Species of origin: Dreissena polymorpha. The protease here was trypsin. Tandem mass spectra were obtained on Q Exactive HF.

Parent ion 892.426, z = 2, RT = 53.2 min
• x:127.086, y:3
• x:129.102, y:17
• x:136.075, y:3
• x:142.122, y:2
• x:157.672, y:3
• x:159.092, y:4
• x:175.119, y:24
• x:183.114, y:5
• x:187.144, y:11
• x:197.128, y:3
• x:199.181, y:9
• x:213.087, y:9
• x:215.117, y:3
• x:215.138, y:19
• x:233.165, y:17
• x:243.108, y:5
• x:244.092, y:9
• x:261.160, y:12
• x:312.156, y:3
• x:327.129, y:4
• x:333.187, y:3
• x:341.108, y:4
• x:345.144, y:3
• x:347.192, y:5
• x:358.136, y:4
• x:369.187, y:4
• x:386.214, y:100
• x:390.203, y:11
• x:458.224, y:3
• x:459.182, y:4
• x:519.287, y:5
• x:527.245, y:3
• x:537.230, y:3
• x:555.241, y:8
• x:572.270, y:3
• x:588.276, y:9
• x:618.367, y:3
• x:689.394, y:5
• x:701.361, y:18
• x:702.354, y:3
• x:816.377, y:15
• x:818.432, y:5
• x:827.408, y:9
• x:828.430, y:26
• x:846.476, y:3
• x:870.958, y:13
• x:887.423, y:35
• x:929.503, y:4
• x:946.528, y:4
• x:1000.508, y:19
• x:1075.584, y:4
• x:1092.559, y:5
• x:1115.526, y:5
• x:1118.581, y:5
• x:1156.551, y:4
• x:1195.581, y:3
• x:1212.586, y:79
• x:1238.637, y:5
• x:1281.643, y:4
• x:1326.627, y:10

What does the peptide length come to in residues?
A total of 16 residues.

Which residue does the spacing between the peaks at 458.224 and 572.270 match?
For a gap of 114.046, the match is asparagine (N), with residue mass 114.043.

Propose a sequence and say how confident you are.
LTDQNPDIADLSDPNR
Match confidence: 99%

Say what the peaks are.
175.119 (y1) | 187.144 (a2) | 197.128 (b2-H2O) | 213.087 (internal-PD) | 215.138 (b2) | 243.108 (internal-QN) | 244.092 (internal-DQ) | 312.156 (b3-H2O) | 327.129 (internal-NPD) | 358.136 (internal-DQN) | 369.187 (y3-NH3) | 386.214 (y3) | 458.224 (b4) | 459.182 (internal-TDQN) | 555.241 (b5-NH3) | 572.270 (b5) | 588.276 (y5) | 701.361 (y6) | 816.377 (y7) | 887.423 (y8) | 1000.508 (y9) | 1115.526 (y10) | 1195.581 (y11-NH3) | 1212.586 (y11) | 1326.627 (y12)

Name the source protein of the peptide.
Mitochondria-eating protein C-terminal domain-containing protein (DPMN_116821, A0A9D4KNQ1), residues 361 to 376; number of other genes with the same peptide: 1.